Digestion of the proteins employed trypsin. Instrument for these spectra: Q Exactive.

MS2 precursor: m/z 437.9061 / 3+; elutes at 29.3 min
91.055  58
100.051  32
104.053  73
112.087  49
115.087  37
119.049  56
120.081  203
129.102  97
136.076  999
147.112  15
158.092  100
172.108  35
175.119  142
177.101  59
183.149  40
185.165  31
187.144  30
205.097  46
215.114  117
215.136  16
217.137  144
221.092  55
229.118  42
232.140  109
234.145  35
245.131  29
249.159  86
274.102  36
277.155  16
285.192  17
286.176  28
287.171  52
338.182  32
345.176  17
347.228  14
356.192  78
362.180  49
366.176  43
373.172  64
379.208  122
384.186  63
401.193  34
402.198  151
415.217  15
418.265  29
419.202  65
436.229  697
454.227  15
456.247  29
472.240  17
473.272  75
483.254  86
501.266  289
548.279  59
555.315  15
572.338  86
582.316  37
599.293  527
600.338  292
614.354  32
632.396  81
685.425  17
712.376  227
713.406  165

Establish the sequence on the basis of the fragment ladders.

The precursor has m/z 437.9061 and charge 3+, which gives a neutral mass of 1310.696 Da.

y series, read from the C-terminus, starting from water plus a proton (19.018):
y1 175.119: +156.101 = R
y2 232.140: +57.021 = G
y3 379.208: +147.068 = F
y4 436.229: +57.021 = G
y5 599.293: +163.064 = Y
y6 712.376: +113.083 = L/I
Last y ion to whole peptide (MH+): 599.33 = a gap (residues unknown)

b ions, from the N-terminus, starting at a proton (1.007):
b? 287.171: +286.164 = a gap (residues unknown)
b? 402.198: +115.027 = D
b? 501.266: +99.068 = V
b? 600.338: +99.072 = V

The steps fix <gap 286.164>DVVLYGFGR, where a mass stands for residues that they leave open. Each L may be isoleucine.

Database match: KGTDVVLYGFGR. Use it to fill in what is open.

KGT accounts for the 286.164 gap (calc. 286.164).
Peptide mass: 1310.698 Da (calculated).

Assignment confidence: confident, 99%
Fragment matches: 112.087 = Imm-R-NH3, 120.081 = Imm-F, 136.076 = Imm-Y, 158.092 = y1-NH3, 175.119 = y1, 177.101 = internal-GF-CO, 205.097 = internal-GF, 215.114 = y2-NH3, 221.092 = internal-YG, 232.140 = y2, 249.159 = internal-LY-CO, 274.102 = internal-GTD, 277.155 = internal-LY, 287.171 = b3, 362.180 = y3-NH3, 373.172 = internal-GTDV, 379.208 = y3, 384.186 = b4-H2O, 402.198 = b4, 415.217 = internal-TDVV, 419.202 = y4-NH3, 436.229 = y4, 473.272 = a5, 483.254 = b5-H2O, 501.266 = b5, 572.338 = a6, 599.293 = y5, 600.338 = b6, 712.376 = y6